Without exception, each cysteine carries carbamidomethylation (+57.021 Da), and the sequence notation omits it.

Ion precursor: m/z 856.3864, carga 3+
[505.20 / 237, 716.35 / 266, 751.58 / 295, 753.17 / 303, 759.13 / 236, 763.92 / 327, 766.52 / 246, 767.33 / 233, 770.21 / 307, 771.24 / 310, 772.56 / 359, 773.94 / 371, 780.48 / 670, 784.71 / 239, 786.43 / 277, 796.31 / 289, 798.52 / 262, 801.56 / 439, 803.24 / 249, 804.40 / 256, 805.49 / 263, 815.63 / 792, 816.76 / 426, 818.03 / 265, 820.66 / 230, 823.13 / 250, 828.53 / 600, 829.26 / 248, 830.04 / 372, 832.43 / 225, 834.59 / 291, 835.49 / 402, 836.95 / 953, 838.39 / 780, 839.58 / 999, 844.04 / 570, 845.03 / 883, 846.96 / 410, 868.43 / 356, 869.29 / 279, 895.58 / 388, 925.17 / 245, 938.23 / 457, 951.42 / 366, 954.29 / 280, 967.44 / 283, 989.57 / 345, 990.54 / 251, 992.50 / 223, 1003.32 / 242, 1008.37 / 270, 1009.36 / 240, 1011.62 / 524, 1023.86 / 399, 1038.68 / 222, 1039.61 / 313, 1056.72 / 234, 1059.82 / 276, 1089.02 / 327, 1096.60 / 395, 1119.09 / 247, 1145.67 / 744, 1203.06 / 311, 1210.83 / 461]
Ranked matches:
1. DSQNTFAMLTTFNEVDM[Oxidation]TNLMK (confidence 90%)
2. DSQNTFAMLTTFNEVDMTNLM[Oxidation]K (confidence 5%)
Modifications: oxidation on M17; Formula: C108H171N27O39S3; Calculated monoisotopic mass: 2566.1390 Da; Matched intensity: 24%; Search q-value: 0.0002; Precursor neutral mass: 2566.137 Da
Labelled peaks (top candidate):
[505.20 / 237 "?", 716.35 / 266 "?", 751.58 / 295 "?", 753.17 / 303 "?", 759.13 / 236 "?", 763.92 / 327 "?", 766.52 / 246 "?", 767.33 / 233 "?", 770.21 / 307 "?", 771.24 / 310 "?", 772.56 / 359 "?", 773.94 / 371 "?", 780.48 / 670 "y13++", 784.71 / 239 "?", 786.43 / 277 "?", 796.31 / 289 "?", 798.52 / 262 "?", 801.56 / 439 "?", 803.24 / 249 "?", 804.40 / 256 "?", 805.49 / 263 "?", 815.63 / 792 "?", 816.76 / 426 "?", 818.03 / 265 "?", 820.66 / 230 "?", 823.13 / 250 "?", 828.53 / 600 "?", 829.26 / 248 "?", 830.04 / 372 "?", 832.43 / 225 "?", 834.59 / 291 "?", 835.49 / 402 "?", 836.95 / 953 "y14++", 838.39 / 780 "?", 839.58 / 999 "?", 844.04 / 570 "?", 845.03 / 883 "?", 846.96 / 410 "?", 868.43 / 356 "y7+", 869.29 / 279 "?", 895.58 / 388 "b8+", 925.17 / 245 "?", 938.23 / 457 "y16++", 951.42 / 366 "?", 954.29 / 280 "?", 967.44 / 283 "y8+", 989.57 / 345 "?", 990.54 / 251 "?", 992.50 / 223 "?", 1003.32 / 242 "?", 1008.37 / 270 "?", 1009.36 / 240 "?", 1011.62 / 524 "y17++", 1023.86 / 399 "?", 1038.68 / 222 "?", 1039.61 / 313 "?", 1056.72 / 234 "?", 1059.82 / 276 "?", 1089.02 / 327 "b19++", 1096.60 / 395 "y9+", 1119.09 / 247 "y19++", 1145.67 / 744 "b20++", 1203.06 / 311 "?", 1210.83 / 461 "y10+"]

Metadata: The protease here was trypsin. Method used for fragmentation: CID. The fragment scans are low resolution (about ±0.5 m/z).